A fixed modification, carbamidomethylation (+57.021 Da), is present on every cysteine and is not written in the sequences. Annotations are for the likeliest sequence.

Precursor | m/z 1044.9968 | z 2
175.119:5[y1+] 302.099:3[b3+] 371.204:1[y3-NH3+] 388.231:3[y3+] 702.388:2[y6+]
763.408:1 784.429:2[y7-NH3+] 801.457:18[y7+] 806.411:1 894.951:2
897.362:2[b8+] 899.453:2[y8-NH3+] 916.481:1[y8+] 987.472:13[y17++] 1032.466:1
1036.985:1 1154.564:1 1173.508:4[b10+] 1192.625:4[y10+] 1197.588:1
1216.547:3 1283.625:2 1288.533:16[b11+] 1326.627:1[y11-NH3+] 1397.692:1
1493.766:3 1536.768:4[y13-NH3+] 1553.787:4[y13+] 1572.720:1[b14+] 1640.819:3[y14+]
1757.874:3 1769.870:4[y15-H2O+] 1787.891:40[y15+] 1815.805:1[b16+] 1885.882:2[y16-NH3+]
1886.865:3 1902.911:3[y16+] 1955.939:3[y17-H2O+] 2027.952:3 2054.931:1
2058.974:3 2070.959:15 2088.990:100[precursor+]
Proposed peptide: DADFSPIEYLDVGKENVR with a sodium ion in place of a proton (+21.982 Da); the site is not settled (confidence 0.90)
From protein: Cytosol aminopeptidase (g.23098, A0A1B6G7K8) | Measured neutral mass: 2087.979 Da

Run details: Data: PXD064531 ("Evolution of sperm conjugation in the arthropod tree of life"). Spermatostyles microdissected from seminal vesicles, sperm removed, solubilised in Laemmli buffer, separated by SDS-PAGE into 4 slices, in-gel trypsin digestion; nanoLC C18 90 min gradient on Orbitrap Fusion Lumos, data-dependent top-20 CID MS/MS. Recorded for this sample: organism: Cuerna striata; material: spermatostyles (pooled from several males); extract: SDS-PAGE gel slice, in-gel tryptic digest; fraction: gel slice 3. Protein cleavage by trypsin. Data acquired on Orbitrap Fusion Lumos.